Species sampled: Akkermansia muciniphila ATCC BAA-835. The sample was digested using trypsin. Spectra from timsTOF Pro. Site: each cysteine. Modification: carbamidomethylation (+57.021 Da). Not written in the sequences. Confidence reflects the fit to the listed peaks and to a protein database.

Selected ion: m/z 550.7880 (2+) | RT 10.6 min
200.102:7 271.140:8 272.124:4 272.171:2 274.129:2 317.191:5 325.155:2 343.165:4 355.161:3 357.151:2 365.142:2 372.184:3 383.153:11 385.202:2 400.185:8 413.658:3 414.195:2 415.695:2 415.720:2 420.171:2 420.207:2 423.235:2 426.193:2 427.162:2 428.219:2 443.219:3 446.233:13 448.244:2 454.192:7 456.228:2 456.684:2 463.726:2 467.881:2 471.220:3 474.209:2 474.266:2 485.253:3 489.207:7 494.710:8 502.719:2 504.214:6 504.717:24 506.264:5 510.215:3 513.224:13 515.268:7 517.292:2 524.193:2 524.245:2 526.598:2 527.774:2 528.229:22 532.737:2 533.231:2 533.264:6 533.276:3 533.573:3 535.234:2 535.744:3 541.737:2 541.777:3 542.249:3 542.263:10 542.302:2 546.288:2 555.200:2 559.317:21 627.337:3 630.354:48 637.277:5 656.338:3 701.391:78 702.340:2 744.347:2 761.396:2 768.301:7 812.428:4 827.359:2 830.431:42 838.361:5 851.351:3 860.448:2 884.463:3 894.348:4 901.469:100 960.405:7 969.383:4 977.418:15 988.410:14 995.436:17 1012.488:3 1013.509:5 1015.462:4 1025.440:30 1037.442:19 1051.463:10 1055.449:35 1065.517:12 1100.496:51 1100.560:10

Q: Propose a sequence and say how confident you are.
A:
* AQAEAALEAAR (99%)

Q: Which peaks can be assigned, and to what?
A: [(901.469, "y9"), (701.391, "y7"), (630.354, "y6"), (830.431, "y8"), (559.317, "y5"), (446.233, "y4"), (383.153, "b4-NH3"), (1100.560, "p"), (271.140, "b3"), (400.185, "b4"), (200.102, "b2"), (454.192, "b5-NH3"), (515.268, "y10^2"), (506.264, "y10-H2O^2"), (317.191, "y3"), (272.124, "internal AEA"), (812.428, "y8-H2O"), (372.184, "a4"), (471.220, "b5"), (541.777, "p-H2O^2"), (415.720, "y8^2"), (524.245, "b6-H2O"), (428.219, "y4-H2O")]